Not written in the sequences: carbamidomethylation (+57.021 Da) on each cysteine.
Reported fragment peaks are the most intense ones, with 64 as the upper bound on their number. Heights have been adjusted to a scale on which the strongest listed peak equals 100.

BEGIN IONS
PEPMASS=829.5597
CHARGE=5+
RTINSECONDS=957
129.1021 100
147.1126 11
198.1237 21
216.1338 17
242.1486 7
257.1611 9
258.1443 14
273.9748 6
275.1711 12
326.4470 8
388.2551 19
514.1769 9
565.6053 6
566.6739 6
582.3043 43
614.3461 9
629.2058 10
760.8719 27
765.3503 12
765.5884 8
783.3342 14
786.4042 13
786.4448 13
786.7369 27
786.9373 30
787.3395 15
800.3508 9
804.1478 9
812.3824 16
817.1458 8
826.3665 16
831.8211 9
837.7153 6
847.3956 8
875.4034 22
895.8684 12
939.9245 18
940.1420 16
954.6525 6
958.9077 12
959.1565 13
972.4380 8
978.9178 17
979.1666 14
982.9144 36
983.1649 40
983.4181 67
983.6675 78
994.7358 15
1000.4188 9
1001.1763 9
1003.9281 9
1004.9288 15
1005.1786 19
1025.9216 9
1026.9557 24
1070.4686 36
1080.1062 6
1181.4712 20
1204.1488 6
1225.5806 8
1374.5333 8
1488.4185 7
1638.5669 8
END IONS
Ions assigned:
129.10 → y1-H2O
147.11 → y1
198.12 → b2-H2O
216.13 → b2
257.16 → y2-H2O
258.14 → y2-NH3
275.17 → y2
388.26 → y3
514.18 → internal PGDED
582.30 → y10²⁺
629.21 → internal PGDEDD
760.87 → y14²⁺
837.72 → y24³⁺
875.40 → y17²⁺
939.92 → y18²⁺
1026.96 → y20²⁺
1070.47 → y21²⁺
1080.11 → b30³⁺
Shortlist:
1. KSPGDEDDKDCKEEENKSSSEGGDAGNDTRNTTSDLQK, probability 90%
Elemental formula: C160H259N51O76S
Precursor error: -1.7 ppm
From protein: Hepatoma-derived growth factor-related protein 3 (HDGFL3, Q9Y3E1)
Location: 161-198
Protein's organism: Homo sapiens
Measured neutral mass: 4142.762 Da

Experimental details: This one is from Homo sapiens. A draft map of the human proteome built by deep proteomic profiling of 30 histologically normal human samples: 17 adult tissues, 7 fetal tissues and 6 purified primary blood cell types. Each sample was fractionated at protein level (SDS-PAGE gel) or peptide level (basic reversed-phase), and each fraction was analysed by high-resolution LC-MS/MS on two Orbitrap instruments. Recorded for this sample: clinical group: histologically normal; time: fetal; material: ovary; extract: basic reversed-phase peptide fractionation; method: basic reversed-phase fractionation, LTQ Orbitrap Elite; fraction: 03. Proteins were cut into peptides with trypsin. Fragmentation method: HCD.